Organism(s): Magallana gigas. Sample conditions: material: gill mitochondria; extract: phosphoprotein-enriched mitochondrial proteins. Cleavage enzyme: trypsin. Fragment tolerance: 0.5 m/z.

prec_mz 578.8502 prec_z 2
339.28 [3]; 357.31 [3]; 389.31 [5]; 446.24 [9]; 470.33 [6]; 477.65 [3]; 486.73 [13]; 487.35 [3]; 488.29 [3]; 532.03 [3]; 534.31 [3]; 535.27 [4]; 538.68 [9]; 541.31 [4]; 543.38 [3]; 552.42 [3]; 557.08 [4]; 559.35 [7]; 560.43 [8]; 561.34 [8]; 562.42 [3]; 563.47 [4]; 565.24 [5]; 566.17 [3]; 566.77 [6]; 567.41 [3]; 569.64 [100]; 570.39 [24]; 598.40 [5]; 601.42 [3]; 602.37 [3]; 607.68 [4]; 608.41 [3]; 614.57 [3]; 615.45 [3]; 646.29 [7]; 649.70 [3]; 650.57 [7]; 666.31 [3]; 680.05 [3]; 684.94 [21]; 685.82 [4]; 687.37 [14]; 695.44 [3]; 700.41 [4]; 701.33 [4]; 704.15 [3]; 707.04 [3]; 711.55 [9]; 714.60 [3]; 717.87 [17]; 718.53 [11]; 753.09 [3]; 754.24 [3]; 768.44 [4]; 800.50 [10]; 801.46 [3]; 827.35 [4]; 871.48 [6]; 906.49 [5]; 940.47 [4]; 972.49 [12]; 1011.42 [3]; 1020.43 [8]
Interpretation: ALTAIQIGLEK (confidence 99%)
Calculated mass: 1155.6863 Da
Precursor mass error: -0.4 ppm
Bonds covered: 7 of 10
From protein: Atrial natriuretic peptide receptor A (CGI_10023999, K1QGV1)
Location: 52-62
Peaks accounted for:
| m/z | ion |
|---|---|
| 569.64 | precursor-H2O^2 |
| 687.37 | y(6) |
| 486.73 | y(9)^2 |
| 972.49 | y(9) |
| 800.50 | y(7) |
| 711.55 | b(7) |
| 446.24 | y(4) |
| 559.35 | y(5) |
| 470.33 | b(5) |
| 871.48 | y(8) |
| 389.31 | y(3) |
| 598.40 | b(6) |
| 768.44 | b(8) |
| 541.31 | y(5)-H2O |
| 339.28 | b(4)-H2O |
| 801.46 | y(7)+i |
| 357.31 | b(4) |